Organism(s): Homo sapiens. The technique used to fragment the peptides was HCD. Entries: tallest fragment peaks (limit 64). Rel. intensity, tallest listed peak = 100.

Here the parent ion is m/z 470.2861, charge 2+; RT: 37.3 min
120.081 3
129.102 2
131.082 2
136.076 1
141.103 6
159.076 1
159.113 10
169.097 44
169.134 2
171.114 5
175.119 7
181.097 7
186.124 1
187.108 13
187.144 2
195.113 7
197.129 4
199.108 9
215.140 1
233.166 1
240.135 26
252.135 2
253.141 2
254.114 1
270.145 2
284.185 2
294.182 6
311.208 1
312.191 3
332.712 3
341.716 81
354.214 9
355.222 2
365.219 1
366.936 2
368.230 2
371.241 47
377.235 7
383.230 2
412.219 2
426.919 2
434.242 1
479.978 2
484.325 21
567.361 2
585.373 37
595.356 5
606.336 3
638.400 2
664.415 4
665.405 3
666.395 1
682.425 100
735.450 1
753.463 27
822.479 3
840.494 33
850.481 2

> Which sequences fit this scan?
VSAPTIPVR (prob. 99%)

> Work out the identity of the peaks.
175.119 → y1
371.241 → y3
484.325 → y4
585.373 → y5
682.425 → y6
341.716 → y6²⁺
753.463 → y7
377.235 → y7²⁺
840.494 → y8
187.108 → b2
354.214 → y3-NH3
567.361 → y5-H2O
284.185 → y5-H2O²⁺
664.415 → y6-H2O
665.405 → y6-NH3
332.712 → y6-H2O²⁺
735.450 → y7-H2O
368.230 → y7-H2O²⁺
822.479 → y8-H2O
169.097 → b2-H2O
240.135 → b3-H2O
159.113 → a2
131.082 → int(SA-CO)
159.076 → int(SA)
169.134 → int(PV-CO)
171.114 → int(PT-CO)
181.097 → int(PT-H2O)
187.144 → int(TI-CO)
197.129 → int(PV)
199.108 → int(PT)
215.140 → int(TI)
252.135 → int(APT-H2O)
270.145 → int(APT)
294.182 → int(PTI-H2O)
312.191 → int(PTI)
383.230 → int(APTI)

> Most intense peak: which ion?
m/z 682.425 is labelled y6, which refers to the last 6 residues (PTIPVR), charge 1+.

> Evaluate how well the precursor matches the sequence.
theoretical_mz=470.2847; error=+2.9 ppm.

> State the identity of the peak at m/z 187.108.
The identity of the m/z 187.108 peak is b2: the first 2 residues (VS), charge 1+.

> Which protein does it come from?
Nuclear protein MDM1 (MDM1, Q8TC05), residues 431 to 439.